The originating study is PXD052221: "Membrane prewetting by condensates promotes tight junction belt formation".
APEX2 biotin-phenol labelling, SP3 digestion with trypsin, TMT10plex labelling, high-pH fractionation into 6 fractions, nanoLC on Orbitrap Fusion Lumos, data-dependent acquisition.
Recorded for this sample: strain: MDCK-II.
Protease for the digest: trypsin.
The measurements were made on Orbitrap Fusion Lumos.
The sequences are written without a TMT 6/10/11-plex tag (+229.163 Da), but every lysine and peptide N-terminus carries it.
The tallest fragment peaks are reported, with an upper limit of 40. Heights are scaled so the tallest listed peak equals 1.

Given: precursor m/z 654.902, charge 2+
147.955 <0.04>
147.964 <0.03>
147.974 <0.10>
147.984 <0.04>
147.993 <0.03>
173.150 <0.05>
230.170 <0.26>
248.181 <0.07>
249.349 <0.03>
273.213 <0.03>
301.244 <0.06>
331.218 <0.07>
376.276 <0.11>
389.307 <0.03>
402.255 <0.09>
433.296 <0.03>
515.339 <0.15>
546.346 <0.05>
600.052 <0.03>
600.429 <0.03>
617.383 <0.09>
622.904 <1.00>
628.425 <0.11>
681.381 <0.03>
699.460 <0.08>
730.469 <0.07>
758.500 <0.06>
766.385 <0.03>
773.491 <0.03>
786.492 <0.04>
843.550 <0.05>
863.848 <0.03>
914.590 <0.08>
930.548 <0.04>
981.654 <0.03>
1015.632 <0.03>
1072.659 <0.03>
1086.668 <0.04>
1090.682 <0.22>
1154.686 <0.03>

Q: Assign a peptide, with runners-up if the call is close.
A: TALLASM[Oxidation]K (confidence 0.99)

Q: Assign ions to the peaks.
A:
- y1, 376.276
- y4, 681.381
- b1, 331.218
- b2, 402.255
- b3, 515.339
- b4, 628.425
- b5, 699.460
- b6, 786.492
- y3-CH4SO, 546.346
- y4-CH4SO, 617.383
- y5-CH4SO, 730.469
- y6-CH4SO, 843.550
- y7-CH4SO, 914.590
- a4, 600.429
- a6, 758.500
- precursor-CH4SO 2+, 622.904
- intact tag, 230.170

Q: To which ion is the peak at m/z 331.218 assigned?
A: The ion b1 accounts for m/z 331.218: the first residue (T), charge 1+.